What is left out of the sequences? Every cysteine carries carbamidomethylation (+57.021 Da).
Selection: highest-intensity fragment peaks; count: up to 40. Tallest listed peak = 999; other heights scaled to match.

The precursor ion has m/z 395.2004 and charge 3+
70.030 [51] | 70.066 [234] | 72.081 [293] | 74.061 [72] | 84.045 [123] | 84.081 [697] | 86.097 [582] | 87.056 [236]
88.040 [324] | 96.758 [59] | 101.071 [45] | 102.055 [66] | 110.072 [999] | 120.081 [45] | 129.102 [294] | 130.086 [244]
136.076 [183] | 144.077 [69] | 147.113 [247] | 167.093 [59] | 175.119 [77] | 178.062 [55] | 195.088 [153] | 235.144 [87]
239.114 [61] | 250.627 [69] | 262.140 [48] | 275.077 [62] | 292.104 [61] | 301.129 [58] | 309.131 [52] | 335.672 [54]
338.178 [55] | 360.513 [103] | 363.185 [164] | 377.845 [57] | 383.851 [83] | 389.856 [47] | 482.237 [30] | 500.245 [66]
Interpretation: NGHYVIHTDK
Chance of being right: 0.99
Lower-ranked matches: none in contention
Modified residues: none
Molecular formula: C52H78N16O16
Theoretical neutral mass: 1182.5782 Da
Precursor mass error: +1.0 ppm
Share of listed intensity explained: 80%
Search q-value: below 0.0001
Neutral mass: 1182.579 Da
Fragment matches: V immonium (72.081), y1++ (74.061), K-NH3 immonium (84.081), L/I immonium (86.097), a1 (87.056), D immonium (88.040), H immonium (110.072), y1-H2O (129.102), y1-NH3 (130.086), Y immonium (136.076), a2 (144.077), y1 (147.113), internal GH-CO (167.093), internal GH (195.088), internal HT (239.114), y4++ (250.627), y2 (262.140), b3-NH3 (292.104), internal HY (301.129), b3 (309.131), y8+++ (338.178), y3 (363.185), y4-H2O (482.237), y4 (500.245)

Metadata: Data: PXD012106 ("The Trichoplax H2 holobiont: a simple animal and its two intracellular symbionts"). Source organism: Trichoplax sp. H2. Recorded for this sample: material: whole animals. Protein digestion was performed with trypsin. How were the spectra acquired? On Q Exactive, using HCD.